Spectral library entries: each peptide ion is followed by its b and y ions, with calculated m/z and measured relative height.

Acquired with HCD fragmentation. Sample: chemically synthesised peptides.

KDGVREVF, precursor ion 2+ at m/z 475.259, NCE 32
166.086=0.56 "y1",
244.129=0.05 "b2",
265.155=0.03 "y2",
343.185=0.06 "b6(2+)",
392.719=0.05 "b7(2+)",
550.298=0.06 "y4",
706.388=0.70 "y6",
784.431=0.04 "b7",
821.415=1.00 "y7"

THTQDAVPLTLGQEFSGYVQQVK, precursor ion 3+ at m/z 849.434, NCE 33
147.113=0.12 "y1",
239.114=0.16 "b2",
246.181=0.06 "y2",
292.127=0.01 "b5(2+)",
340.162=0.05 "b3",
374.240=0.08 "y3",
377.180=0.02 "b7(2+)",
425.706=0.06 "b8(2+)",
468.220=0.03 "b4",
482.248=0.01 "b9(2+)",
502.298=0.17 "y4",
532.772=0.04 "b10(2+)",
583.247=0.07 "b5",
601.367=0.15 "y5",
654.284=0.29 "b6",
746.376=0.03 "b14(2+)",
753.353=1.00 "b7",
764.430=0.06 "y6",
821.452=0.25 "y7",
850.405=0.03 "b8",
897.475=0.02 "y16(2+)",
908.484=0.31 "y8",
963.489=0.12 "b9",
1055.552=0.32 "y9",
1064.537=0.09 "b10",
1177.621=0.04 "b11",
1184.595=0.15 "y10",
1234.643=0.04 "b12",
1312.653=0.04 "y11",
1362.701=0.01 "b13",
1369.675=0.18 "y12",
1482.759=0.03 "y13",
1583.806=0.02 "y14"

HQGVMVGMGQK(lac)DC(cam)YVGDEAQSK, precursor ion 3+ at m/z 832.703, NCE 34
147.113=0.08 "y1",
181.605=0.03 "y3(2+)",
234.145=0.21 "y2",
266.125=0.06 "b2",
323.146=0.02 "b3",
339.159=0.01 "y6(2+)",
362.203=0.14 "y3",
422.215=0.09 "b4",
433.241=0.27 "y4",
513.236=0.01 "b10(2+)",
562.283=0.25 "y5",
677.310=0.11 "y6",
734.332=1.00 "y7",
750.823=0.01 "b13(2+)",
833.400=0.66 "y8",
996.463=0.22 "y9",
1131.982=0.01 "b20(2+)"

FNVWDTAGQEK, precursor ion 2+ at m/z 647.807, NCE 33
147.113=0.04 "y1",
262.119=1.00 "b2",
276.155=0.06 "y2",
317.164=0.01 "y6(2+)",
361.187=0.12 "b3",
404.214=0.03 "y3",
461.235=0.20 "y4",
467.717=0.01 "y8(2+)",
532.273=0.14 "y5",
547.266=0.02 "b4",
633.320=0.29 "y6",
662.293=0.01 "b5",
748.347=0.49 "y7",
891.400=0.01 "b8",
934.427=0.65 "y8",
1033.495=0.24 "y9",
1147.538=0.05 "y10"

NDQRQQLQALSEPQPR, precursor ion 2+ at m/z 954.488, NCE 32
272.172=0.03 "y2",
497.283=0.23 "y4",
839.953=1.00 "y14(2+)",
897.479=0.03 "y8",
1411.692=0.10 "b12"

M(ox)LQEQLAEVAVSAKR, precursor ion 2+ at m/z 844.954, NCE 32
175.119=0.23 "y1",
261.127=0.29 "b2",
303.214=0.06 "y2",
374.251=0.06 "y3",
389.185=0.45 "b3",
461.283=0.39 "y4",
518.228=0.17 "b4",
560.352=0.20 "y5",
631.389=0.47 "y6",
646.286=0.15 "b5",
650.865=0.03 "y12(2+)",
714.894=0.12 "y13(2+)",
730.457=0.38 "y7",
759.371=0.12 "b6",
771.436=0.06 "y14(2+)",
859.500=0.52 "y8",
930.537=1.00 "y9",
959.450=0.03 "b8",
1043.621=0.65 "y10",
1058.519=0.05 "b9",
1129.556=0.05 "b10",
1171.679=0.47 "y11",
1300.722=0.55 "y12",
1428.781=0.24 "y13"

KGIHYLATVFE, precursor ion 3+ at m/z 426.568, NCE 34
148.060=1.00 "y1",
295.129=0.28 "y2",
299.208=0.02 "b3",
300.169=0.05 "b5(2+)",
356.711=0.12 "b6(2+)",
392.229=0.18 "b7(2+)",
436.267=0.12 "b4",
442.753=0.19 "b8(2+)",
492.287=0.02 "b9(2+)",
599.330=0.12 "b5",
712.414=0.09 "b6",
783.451=0.13 "b7",
884.499=0.22 "b8",
983.567=0.06 "b9"

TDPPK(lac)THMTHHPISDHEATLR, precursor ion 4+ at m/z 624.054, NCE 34
175.119=0.14 "y1",
217.082=0.39 "b2",
288.203=0.03 "y2",
314.135=0.01 "b3",
363.698=0.17 "y6(2+)",
380.200=0.03 "y10(3+)",
389.251=0.09 "y3",
421.212=0.04 "y7(2+)",
425.886=0.10 "y11(3+)",
460.288=0.46 "y4",
464.728=0.15 "y8(2+)",
471.573=0.06 "y12(3+)",
505.255=0.02 "y13(3+)",
521.270=0.06 "y9(2+)",
548.935=0.04 "y14(3+)",
569.796=1.00 "y10(2+)",
589.330=0.38 "y5",
594.622=0.03 "y15(3+)",
628.304=0.02 "y16(3+)",
638.326=0.24 "y11(2+)",
695.009=0.08 "y17(3+)",
706.855=0.04 "y12(2+)",
726.389=0.33 "y6",
727.360=0.36 "y18(3+)",
757.379=0.05 "y13(2+)",
759.711=0.52 "y19(3+)",
822.899=0.07 "y14(2+)",
841.416=0.09 "y7",
849.410=0.01 "b7",
891.429=0.05 "y15(2+)",
928.448=0.41 "y8",
941.952=0.09 "y16(2+)",
1041.532=0.10 "y9",
1042.010=0.05 "y17(2+)",
1090.537=0.07 "y18(2+)",
1138.585=0.99 "y10",
1275.644=0.05 "y11"

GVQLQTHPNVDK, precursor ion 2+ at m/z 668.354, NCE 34
147.113=0.17 "y1",
157.097=0.31 "b2",
262.140=0.21 "y2",
285.156=0.65 "b3",
361.208=0.08 "y3",
398.240=0.13 "b4",
405.709=0.01 "y7(2+)",
475.251=0.10 "y4",
526.280=0.03 "y9(2+)",
572.304=1.00 "y5",
590.309=0.10 "y10(2+)",
627.346=0.03 "b6",
639.844=0.02 "y11(2+)",
709.363=0.18 "y6",
764.405=0.10 "b7",
810.410=0.37 "y7",
861.458=0.01 "b8",
938.469=0.30 "y8",
975.501=0.03 "b9",
1051.553=0.45 "y9",
1074.569=0.03 "b10",
1179.612=0.12 "y10",
1189.596=0.06 "b11"